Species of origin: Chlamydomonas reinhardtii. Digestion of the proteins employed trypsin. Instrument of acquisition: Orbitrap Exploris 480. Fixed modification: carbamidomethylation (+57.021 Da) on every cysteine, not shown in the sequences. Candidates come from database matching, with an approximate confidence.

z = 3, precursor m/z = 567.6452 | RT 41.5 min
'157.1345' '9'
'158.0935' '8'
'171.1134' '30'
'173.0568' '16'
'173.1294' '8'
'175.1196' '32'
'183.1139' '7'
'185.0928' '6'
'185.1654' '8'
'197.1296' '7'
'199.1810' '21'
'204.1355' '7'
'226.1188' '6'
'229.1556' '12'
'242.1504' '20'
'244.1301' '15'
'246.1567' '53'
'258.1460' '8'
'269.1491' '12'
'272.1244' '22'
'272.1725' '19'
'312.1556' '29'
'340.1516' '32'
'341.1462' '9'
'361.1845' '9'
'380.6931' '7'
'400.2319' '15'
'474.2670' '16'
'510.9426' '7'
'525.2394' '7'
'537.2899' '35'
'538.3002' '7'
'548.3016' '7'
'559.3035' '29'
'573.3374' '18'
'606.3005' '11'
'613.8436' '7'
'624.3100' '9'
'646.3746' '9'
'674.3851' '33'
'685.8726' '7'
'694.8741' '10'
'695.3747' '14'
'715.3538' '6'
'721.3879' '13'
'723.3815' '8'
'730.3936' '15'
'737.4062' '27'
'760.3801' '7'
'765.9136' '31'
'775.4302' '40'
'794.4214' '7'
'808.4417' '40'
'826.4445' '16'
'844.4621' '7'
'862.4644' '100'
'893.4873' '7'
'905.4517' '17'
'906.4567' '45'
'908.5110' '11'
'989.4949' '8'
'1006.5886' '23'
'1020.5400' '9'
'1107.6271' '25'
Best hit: GLAASGHTVVASIHQPR, 0.99
Mods: none; Formula: C73H121N25O22; Precursor mass error: +1.2 ppm; Matched intensity: 37%; Bonds covered: 12 of 16; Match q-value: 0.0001; Precursor neutral mass: 1699.914 Da; Residues the ladder does not order: G1-L2, S5-H7, S12-I13
Peak labels: y7 at 808.4417 | y4 at 537.2899 | y1 at 175.1196 | y15^2 at 765.9136 | b2 at 171.1134 | y6 at 737.4062 | y10 at 1107.6271 | y9 at 1006.5886 | b3 at 242.1504 | y2 at 272.1725 | y3 at 400.2319 | y14^2 at 730.3936 | y13^2 iso1 at 695.3747 | y14-H2O^2 at 721.3879 | y4^2 at 269.1491 | y13^2 at 694.8741 | y1-NH3 at 158.0935 | int(VAS) at 258.1460 | y15^3 at 510.9426 | y13-H2O^2 at 685.8726 | b9 at 794.4214 | b10 at 893.4873 | y11-H2O^2 at 613.8436
Probable co-eluting peptide: DGVSTTVIDAR [z=2] - b2 at 173.0568 | y2 at 246.1567 | b3 at 272.1244 | y3 at 361.1845 | y4 at 474.2670 | y5 at 573.3374 | y6 at 674.3851 | y7 at 775.4302 | y8 at 862.4644